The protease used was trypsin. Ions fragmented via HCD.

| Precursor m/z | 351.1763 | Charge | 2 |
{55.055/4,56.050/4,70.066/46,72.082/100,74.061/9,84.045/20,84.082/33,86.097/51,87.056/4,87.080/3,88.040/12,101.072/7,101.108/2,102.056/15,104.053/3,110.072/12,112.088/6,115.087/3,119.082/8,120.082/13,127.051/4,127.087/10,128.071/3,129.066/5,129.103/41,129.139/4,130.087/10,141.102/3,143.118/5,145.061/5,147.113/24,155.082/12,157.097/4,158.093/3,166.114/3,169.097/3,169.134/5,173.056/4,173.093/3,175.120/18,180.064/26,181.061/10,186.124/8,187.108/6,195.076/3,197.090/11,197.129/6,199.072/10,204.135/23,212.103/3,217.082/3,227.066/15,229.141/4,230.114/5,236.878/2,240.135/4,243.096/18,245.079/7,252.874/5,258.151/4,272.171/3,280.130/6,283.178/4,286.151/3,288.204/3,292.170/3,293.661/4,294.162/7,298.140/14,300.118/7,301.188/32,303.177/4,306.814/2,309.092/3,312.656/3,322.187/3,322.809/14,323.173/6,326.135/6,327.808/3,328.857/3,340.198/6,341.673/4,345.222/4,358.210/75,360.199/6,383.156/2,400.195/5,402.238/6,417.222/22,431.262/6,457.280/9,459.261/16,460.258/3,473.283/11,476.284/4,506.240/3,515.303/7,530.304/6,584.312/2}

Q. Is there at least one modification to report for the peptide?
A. Nope.

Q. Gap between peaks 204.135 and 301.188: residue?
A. With a residue mass of 97.053, proline (P) matches the gap of 97.053.

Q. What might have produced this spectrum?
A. EDVGPGK (0.99)

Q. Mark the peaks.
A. 70.07 = immonium P, 72.08 = immonium V, 84.05 = immonium E-H2O, 84.08 = immonium K-NH3, 88.04 = immonium D, 101.11 = immonium K, 102.06 = a(1), 129.10 = y(1)-H2O, 130.09 = y(1)-NH3, 147.11 = y(1), 186.12 = y(2)-H2O, 187.11 = y(2)-NH3, 204.14 = y(2), 212.10 = int(GPG), 217.08 = a(2), 227.07 = b(2)-H2O, 229.14 = y(5)++, 245.08 = b(2), 283.18 = y(3)-H2O, 301.19 = y(3), 326.14 = b(3)-H2O, 340.20 = y(4)-H2O, 358.21 = y(4), 383.16 = b(4)-H2O, 457.28 = y(5)

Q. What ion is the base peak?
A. m/z 72.082 corresponds to immonium V, i.e. the immonium ion of valine.

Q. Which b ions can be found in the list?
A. b2.